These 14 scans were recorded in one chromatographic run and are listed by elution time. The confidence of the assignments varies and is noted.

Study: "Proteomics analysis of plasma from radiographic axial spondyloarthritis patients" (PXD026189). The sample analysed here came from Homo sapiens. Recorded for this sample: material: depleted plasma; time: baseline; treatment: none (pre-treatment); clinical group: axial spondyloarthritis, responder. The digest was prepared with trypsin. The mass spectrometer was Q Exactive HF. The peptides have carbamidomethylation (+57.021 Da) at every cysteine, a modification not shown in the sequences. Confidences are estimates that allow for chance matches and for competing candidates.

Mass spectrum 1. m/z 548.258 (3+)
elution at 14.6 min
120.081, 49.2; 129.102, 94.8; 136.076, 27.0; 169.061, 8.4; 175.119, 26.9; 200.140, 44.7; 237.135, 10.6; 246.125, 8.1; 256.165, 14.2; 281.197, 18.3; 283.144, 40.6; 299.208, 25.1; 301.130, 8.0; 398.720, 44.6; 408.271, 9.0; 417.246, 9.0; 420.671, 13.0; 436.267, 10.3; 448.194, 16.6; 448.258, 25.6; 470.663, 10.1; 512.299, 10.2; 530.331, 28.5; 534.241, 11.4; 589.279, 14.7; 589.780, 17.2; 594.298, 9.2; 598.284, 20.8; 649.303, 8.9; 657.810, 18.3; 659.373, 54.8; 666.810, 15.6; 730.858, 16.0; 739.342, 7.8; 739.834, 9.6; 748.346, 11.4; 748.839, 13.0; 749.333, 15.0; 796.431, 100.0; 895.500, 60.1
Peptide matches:
* FYHPEKEDGKLNK, carrying a potassium ion in place of a proton (+37.956 Da) at an undetermined site, toss-up
Neutral mass: 1641.752 Da
Assignments: 120.081 [imm(F)], 129.102 [y1-H2O], 136.076 [imm(Y)], 283.144 [a2], 420.671 [b6++], 448.194 [b3], 589.279 [y10-H2O++], 589.780 [y10-NH3++], 598.284 [y10++], 657.810 [y11-H2O++], 666.810 [y11++], 739.342 [y12-H2O++], 739.834 [b12-H2O++], 748.346 [y12++], 748.839 [b12++]

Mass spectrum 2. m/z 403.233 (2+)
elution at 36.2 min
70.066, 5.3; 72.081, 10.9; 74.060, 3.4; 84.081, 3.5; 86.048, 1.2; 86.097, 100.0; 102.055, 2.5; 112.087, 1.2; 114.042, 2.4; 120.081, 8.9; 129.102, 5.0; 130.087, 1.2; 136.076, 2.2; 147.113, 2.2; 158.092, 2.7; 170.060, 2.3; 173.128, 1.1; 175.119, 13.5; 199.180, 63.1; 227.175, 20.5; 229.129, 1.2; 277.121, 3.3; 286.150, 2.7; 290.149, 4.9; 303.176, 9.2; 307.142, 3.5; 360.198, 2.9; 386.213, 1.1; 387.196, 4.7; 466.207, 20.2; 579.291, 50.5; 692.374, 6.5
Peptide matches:
* LLLM(+31.99)GAR, very likely
Modifications: dioxidation on M4; Matched intensity: 82%; Bond coverage: 5 of 6; Source protein: Apolipoprotein B-100 (APOB, P04114); Neutral mass: 804.451 Da
Assignments: 86.097 [imm(L/I)], 112.087 [imm(R-NH3)], 158.092 [y1-NH3], 175.119 [y1], 199.180 [a2], 227.175 [b2], 229.129 [y2-NH3], 277.121 [int LM(+31.99)], 286.150 [y3-NH3], 290.149 [y5++], 303.176 [y3], 466.207 [y4], 579.291 [y5], 692.374 [y6]

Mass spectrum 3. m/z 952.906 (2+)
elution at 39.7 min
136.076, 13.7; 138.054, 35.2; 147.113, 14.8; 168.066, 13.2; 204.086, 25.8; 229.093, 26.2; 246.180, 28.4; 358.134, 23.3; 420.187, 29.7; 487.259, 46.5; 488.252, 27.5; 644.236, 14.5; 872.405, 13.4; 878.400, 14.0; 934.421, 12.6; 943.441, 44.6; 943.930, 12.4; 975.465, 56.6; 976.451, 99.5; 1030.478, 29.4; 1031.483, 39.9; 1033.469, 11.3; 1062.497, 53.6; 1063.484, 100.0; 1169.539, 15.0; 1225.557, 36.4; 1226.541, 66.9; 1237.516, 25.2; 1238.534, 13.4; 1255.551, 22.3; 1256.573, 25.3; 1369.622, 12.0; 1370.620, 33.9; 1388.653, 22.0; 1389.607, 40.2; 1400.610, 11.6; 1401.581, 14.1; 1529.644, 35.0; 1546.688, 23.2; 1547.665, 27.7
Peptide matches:
* NNEGTYYSPNYN(+0.98)PQSR, toss-up
* NNEGTYYSPN(+0.98)YNPQSR, long shot
Neutral mass: 1903.797 Da
Assignments (first sequence): 136.076 [imm(Y)], 229.093 [b2], 358.134 [b3], 487.259 [y4], 976.451 [y8], 1063.484 [y9], 1226.541 [y10], 1389.607 [y11], 1529.644 [y13-H2O], 1547.665 [y13]

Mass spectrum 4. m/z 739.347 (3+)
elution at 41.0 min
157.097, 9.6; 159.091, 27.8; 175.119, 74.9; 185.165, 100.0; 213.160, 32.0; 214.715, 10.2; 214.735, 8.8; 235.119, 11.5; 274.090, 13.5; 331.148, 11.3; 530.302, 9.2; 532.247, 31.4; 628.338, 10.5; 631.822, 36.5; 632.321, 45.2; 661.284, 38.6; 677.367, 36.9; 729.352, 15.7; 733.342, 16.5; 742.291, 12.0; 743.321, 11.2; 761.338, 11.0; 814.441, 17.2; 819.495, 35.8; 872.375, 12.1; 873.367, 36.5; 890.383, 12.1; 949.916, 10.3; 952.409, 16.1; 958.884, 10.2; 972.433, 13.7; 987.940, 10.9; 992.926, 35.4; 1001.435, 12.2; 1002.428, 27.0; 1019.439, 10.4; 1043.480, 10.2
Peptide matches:
* IVSSAMEPDREYHFGQAVR and an aluminium ion in place of three protons (+23.958 Da), position not fixed by the fragments, toss-up
Neutral mass: 2215.019 Da
Assignments: 175.119 [y1], 185.165 [a2], 213.160 [b2], 530.302 [y5], 631.822 [y10++], 632.321 [y10++ M+1], 677.367 [y6], 729.352 [y12-NH3++], 733.342 [precursor-H2O+++], 742.291 [b7], 814.441 [y7], 872.375 [b15++], 949.916 [y16-H2O++], 1002.428 [y17++]

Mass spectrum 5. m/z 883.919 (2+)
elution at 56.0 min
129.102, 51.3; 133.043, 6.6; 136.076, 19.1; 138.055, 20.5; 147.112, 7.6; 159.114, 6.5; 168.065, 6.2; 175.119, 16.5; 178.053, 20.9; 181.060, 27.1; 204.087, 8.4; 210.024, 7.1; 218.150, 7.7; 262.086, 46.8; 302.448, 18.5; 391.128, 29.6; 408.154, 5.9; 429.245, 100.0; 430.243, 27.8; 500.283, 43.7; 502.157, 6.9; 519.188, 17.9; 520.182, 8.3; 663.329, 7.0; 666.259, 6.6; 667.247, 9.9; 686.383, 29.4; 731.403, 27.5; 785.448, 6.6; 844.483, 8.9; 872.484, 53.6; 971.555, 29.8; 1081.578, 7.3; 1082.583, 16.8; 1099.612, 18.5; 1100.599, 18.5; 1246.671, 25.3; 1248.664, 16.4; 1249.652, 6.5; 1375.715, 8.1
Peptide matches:
* NM(+15.99)EQ(+0.98)FQVSVSVAPNAK as its M+1 isotope, toss-up
* NM(+15.99)EQFQ(+0.98)VSVSVAPNAK as its M+1 isotope, long shot
Source protein: Inter-alpha-trypsin inhibitor heavy chain H4 (ITIH4, Q14624); Neutral mass: 1765.823 Da (M+1 peak)
Assignments (first sequence): 129.102 [y1-H2O], 147.112 [y1], 218.150 [y2], 262.086 [b2], 391.128 [b3], 429.245 [y4], 500.283 [y5], 502.157 [b4-H2O], 667.247 [b5], 686.383 [y7], 785.448 [y8], 872.484 [y9], 971.555 [y10], 1082.583 [y11-NH3], 1099.612 [y11], 1246.671 [y12], 1375.715 [y13]

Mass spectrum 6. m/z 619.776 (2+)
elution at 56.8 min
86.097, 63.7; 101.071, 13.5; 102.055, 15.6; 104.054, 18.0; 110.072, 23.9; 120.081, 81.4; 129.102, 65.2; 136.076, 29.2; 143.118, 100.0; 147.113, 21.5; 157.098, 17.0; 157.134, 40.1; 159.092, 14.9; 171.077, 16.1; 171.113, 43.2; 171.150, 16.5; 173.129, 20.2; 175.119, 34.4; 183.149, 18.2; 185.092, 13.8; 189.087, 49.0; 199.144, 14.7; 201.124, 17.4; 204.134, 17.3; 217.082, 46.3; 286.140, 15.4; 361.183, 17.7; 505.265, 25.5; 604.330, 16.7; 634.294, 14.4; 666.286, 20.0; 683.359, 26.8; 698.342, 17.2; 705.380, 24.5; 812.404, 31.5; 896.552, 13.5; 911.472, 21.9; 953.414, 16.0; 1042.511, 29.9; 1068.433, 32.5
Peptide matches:
* AVDTW(+31.99)SWGER, toss-up
* AVDTWSW(+31.99)GER, toss-up
Source protein: Galectin-3-binding protein (LGALS3BP, Q08380); Neutral mass: 1237.537 Da
Assignments (first sequence): 102.055 [imm(E)], 143.118 [a2], 159.092 [imm(W)], 171.113 [b2], 175.119 [y1], 286.140 [b3], 361.183 [y3], 634.294 [y5], 953.414 [y7], 1068.433 [y8]

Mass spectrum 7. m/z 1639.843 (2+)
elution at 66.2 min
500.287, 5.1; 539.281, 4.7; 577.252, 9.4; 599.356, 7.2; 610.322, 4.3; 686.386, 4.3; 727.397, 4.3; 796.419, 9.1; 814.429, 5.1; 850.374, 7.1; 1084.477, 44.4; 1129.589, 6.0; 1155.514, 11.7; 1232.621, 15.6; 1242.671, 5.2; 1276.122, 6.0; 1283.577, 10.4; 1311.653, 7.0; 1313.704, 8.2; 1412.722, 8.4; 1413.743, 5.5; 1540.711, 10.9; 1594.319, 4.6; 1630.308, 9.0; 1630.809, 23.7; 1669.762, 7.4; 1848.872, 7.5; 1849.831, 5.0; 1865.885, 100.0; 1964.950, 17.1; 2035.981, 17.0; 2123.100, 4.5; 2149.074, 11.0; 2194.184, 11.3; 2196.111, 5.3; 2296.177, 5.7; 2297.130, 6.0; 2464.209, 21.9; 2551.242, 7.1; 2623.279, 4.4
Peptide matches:
* VSVQLEASPAFLAVPVEKEQAPHCICANGR as its M+1 isotope, very likely
Modifications: only the fixed ones; Matched intensity: 89%; Bond coverage: 15 of 29; Source protein: Alpha-2-macroglobulin (A2M, P01023); Neutral mass: 3277.671 Da (M+1 peak)
Assignments: 500.287 [int PAFLA], 577.252 [y5], 599.356 [int PAFLAV], 727.397 [b7], 796.419 [b8-H2O], 814.429 [b8], 850.374 [y7], 1084.477 [y9], 1129.589 [b11], 1155.514 [y10], 1232.621 [y22++], 1242.671 [b12], 1276.122 [y23++], 1283.577 [y11], 1311.653 [y24++], 1313.704 [b13], 1540.711 [y13], 1630.308 [precursor-H2O++], 1630.809 [precursor-NH3++], 1669.762 [y14], 1848.872 [y16-NH3], 1865.885 [y16], 1964.950 [y17], 2035.981 [y18], 2123.100 [b20], 2149.074 [y19], 2194.184 [b21], 2296.177 [y20], 2464.209 [y22], 2551.242 [y23]

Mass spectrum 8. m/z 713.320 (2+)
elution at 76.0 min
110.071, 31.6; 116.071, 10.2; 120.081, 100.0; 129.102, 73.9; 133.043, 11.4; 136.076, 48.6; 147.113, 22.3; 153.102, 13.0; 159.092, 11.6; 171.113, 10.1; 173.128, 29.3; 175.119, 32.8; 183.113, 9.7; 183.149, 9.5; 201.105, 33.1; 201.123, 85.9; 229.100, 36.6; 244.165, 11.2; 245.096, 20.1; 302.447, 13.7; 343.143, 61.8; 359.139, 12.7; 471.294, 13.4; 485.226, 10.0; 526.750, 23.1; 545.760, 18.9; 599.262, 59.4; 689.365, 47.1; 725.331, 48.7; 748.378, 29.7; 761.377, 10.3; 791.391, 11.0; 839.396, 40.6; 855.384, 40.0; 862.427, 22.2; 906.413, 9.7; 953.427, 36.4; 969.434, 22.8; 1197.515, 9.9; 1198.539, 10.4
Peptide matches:
* DIPMNPM(+15.99)CIYR, long shot
* DIPM(+15.99)NPMCIYR, long shot
Neutral mass: 1424.625 Da
Assignments (first sequence): 133.043 [imm(C(cam))], 136.076 [imm(Y)], 175.119 [y1], 201.123 [a2], 343.143 [int PMN], 359.139 [int NPM(+15.99)], 485.226 [y7++], 599.262 [y9++], 791.391 [y6-CH4SO], 855.384 [y6], 969.434 [y7], 1197.515 [y9]

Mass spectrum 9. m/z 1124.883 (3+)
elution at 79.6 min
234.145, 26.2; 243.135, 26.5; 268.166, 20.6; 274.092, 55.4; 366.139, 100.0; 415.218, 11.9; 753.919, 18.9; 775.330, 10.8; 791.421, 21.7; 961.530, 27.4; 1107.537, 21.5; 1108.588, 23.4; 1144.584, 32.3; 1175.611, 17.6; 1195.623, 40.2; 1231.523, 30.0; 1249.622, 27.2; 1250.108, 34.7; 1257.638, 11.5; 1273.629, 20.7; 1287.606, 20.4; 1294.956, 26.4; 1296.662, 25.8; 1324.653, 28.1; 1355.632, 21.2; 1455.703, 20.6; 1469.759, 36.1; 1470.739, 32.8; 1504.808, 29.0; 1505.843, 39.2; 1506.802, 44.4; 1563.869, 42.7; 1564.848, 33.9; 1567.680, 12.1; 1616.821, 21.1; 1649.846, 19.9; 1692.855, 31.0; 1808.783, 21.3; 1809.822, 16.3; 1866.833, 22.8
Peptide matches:
* FSDEGTHESQISFTIEGPLTSFGLSN(+0.98)KINSK as its M+1 isotope, very likely
Modifications: deamidation on N26; Matched intensity: 34%; Bond coverage: 10 of 30; Source protein: Apolipoprotein B-100 (APOB, P04114); Neutral mass: 3371.627 Da (M+1 peak)
Assignments: 234.145 [y2], 268.166 [int GPL], 753.919 [y14++], 775.330 [b14-NH3++], 791.421 [y7], 961.530 [y9], 1108.588 [y10], 1195.623 [y11], 1231.523 [b11], 1296.662 [y12], 1506.802 [y14], 1563.869 [y15], 1692.855 [y16], 1808.783 [b16]

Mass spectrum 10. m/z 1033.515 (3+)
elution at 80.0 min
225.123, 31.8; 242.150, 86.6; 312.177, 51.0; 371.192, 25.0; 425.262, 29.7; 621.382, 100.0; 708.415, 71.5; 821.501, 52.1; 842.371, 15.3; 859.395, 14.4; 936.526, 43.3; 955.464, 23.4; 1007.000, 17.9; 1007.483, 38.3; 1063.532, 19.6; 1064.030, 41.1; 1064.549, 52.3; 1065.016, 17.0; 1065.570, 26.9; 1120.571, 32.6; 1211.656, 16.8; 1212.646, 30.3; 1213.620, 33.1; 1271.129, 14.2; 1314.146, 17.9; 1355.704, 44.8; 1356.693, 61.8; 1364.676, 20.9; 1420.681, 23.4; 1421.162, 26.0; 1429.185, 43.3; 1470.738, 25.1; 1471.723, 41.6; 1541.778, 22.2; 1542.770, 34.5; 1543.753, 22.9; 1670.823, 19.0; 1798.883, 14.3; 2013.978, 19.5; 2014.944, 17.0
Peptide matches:
* LQETSNWLLSQQQADGSFQ(+0.98)DLSPVIHR, very likely
* LQETSNWLLSQQQ(+0.98)ADGSFQDLSPVIHR, long shot
Modifications: deamidation on Q19; Matched intensity: 78%; Bond coverage: 20 of 26; Source protein: Complement C4-B (C4B, P0C0L5); Neutral mass: 3097.523 Da
Assignments (first sequence): 225.123 [b2-NH3], 242.150 [b2], 312.177 [y2], 371.192 [b3], 425.262 [y3], 621.382 [y5], 708.415 [y6], 821.501 [y7], 842.371 [b7-NH3], 859.395 [b7], 936.526 [y8], 955.464 [b8-NH3], 1007.483 [y18++], 1064.030 [y19++], 1065.570 [y9], 1120.571 [y20++], 1212.646 [y10], 1213.620 [y21++], 1314.146 [y23++], 1356.693 [y12], 1364.676 [y24++], 1420.681 [y25-NH3++], 1429.185 [y25++], 1471.723 [y13], 1542.770 [y14], 1670.823 [y15], 1798.883 [y16], 2013.978 [y18]

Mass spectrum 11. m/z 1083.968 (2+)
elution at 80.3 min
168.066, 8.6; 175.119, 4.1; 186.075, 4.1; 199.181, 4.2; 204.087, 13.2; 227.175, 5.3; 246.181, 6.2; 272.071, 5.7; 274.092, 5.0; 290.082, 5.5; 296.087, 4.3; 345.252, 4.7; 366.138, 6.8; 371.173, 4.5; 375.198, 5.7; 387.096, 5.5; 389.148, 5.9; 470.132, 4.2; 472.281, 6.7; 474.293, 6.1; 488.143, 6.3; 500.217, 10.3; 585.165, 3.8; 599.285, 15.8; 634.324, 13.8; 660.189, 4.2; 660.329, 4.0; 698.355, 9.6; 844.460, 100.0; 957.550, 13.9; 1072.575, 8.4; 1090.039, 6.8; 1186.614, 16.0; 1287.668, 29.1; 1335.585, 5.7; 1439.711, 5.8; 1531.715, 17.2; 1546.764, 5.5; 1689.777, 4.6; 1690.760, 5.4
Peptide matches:
* ECDTDGW(+15.99)TNDIPICEVVK, likely
Neutral mass: 2165.921 Da
Assignments: 246.181 [y2], 272.071 [b2-H2O], 290.082 [b2], 345.252 [y3], 371.173 [int PIC], 387.096 [b3-H2O], 389.148 [int CEV], 474.293 [y4], 488.143 [b4-H2O], 500.217 [int PICE], 599.285 [int PICEV], 634.324 [y5], 660.189 [b6-H2O], 698.355 [int PICEVV], 844.460 [y7], 957.550 [y8], 1072.575 [y9], 1186.614 [y10], 1287.668 [y11], 1546.764 [y13]

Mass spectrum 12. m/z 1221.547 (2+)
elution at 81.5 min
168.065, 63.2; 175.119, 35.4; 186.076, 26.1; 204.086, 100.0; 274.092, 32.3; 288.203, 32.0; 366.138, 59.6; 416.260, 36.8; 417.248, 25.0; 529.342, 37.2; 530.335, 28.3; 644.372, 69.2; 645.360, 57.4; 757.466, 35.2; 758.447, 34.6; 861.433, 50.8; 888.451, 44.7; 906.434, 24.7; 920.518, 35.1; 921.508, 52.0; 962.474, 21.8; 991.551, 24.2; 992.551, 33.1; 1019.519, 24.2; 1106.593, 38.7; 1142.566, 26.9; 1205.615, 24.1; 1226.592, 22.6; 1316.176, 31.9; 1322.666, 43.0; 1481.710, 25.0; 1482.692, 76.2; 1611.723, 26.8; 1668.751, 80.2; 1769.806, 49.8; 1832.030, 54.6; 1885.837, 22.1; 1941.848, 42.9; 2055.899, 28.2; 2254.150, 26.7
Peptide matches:
* SLWNGDTGECTDN(+0.98)AYIDIQLR, very likely
* SLWNGDTGECTDNAYIDIQ(+0.98)LR, long shot
Modifications: deamidation on N13; Matched intensity: 43%; Bond coverage: 16 of 20; Source protein: Kininogen-1 (KNG1, P01042); Neutral mass: 2441.079 Da
Assignments (first sequence): 175.119 [y1], 288.203 [y2], 416.260 [y3], 529.342 [y4], 644.372 [y5], 757.466 [y6], 920.518 [y7], 991.551 [y8], 1106.593 [y9], 1322.666 [y11], 1482.692 [y12], 1611.723 [y13], 1668.751 [y14], 1769.806 [y15], 1941.848 [y17], 2055.899 [y18]

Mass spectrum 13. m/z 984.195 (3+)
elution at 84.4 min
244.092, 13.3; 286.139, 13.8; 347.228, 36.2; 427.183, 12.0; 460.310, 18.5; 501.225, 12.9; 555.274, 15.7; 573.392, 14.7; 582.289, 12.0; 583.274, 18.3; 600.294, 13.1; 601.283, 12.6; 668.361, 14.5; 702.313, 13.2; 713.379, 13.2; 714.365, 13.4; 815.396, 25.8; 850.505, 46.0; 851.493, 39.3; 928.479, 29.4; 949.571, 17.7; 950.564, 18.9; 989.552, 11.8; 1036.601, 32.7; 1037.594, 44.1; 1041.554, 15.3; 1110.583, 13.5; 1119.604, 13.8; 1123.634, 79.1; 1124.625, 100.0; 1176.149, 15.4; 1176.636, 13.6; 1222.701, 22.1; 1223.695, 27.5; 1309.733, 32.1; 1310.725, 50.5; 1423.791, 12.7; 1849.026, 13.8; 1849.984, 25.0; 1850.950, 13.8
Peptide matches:
* AVDQSVLLM(+15.99)KPEAELSVSSVYN(+0.98)LLTVK, very likely
Modifications: oxidation on M9 and deamidation on N22; Matched intensity: 59%; Bond coverage: 16 of 26; Source protein: Pregnancy zone protein (PZP, P20742); Neutral mass: 2949.563 Da
Assignments: 244.092 [int DQ], 286.139 [b3], 347.228 [y3], 427.183 [int PEAE], 460.310 [y4], 501.225 [b5], 573.392 [y5], 582.289 [b6-H2O], 583.274 [b6-NH3], 600.294 [b6], 713.379 [b7], 851.493 [y7], 950.564 [y8], 989.552 [y18++], 1037.594 [y9], 1041.554 [b20-H2O++], 1110.583 [y20-H2O++], 1119.604 [y20++], 1124.625 [y10], 1176.149 [y21++], 1223.695 [y11], 1310.725 [y12], 1423.791 [y13], 1849.984 [y17]

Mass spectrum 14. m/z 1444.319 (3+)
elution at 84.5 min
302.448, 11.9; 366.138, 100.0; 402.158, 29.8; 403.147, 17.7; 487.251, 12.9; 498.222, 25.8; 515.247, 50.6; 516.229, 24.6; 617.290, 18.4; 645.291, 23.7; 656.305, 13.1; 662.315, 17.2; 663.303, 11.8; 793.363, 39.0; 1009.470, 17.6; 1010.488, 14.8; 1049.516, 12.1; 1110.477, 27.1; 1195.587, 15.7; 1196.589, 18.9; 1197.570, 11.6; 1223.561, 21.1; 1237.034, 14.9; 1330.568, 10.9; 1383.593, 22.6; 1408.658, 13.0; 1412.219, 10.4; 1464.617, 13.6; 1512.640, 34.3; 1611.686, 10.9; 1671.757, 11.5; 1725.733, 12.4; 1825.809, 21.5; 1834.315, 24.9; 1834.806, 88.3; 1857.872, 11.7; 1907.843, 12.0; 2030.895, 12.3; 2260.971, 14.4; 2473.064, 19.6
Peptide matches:
* DTAN(+0.98)LFPQTSLTLHMWPDTEGTFNVECLTTDHYTGGMK as its M+1 isotope, very likely
Modifications: deamidation on N4; Matched intensity: 56%; Bond coverage: 14 of 37; Source protein: Ceruloplasmin (CP, P00450); Neutral mass: 4329.935 Da (M+1 peak)
Assignments: 403.147 [b4], 498.222 [b5-H2O], 516.229 [b5], 645.291 [b6-H2O], 656.305 [y6], 663.303 [b6], 793.363 [y7], 1110.477 [y10], 1223.561 [y11], 1237.034 [y22++], 1383.593 [y12], 1512.640 [y13], 1611.686 [y14], 1725.733 [y15], 1825.809 [y32-NH3++], 1834.315 [y32++], 1834.806 [y32++ M+1], 1857.872 [b16], 1907.843 [y33++], 2030.895 [y18], 2260.971 [y20], 2473.064 [y22]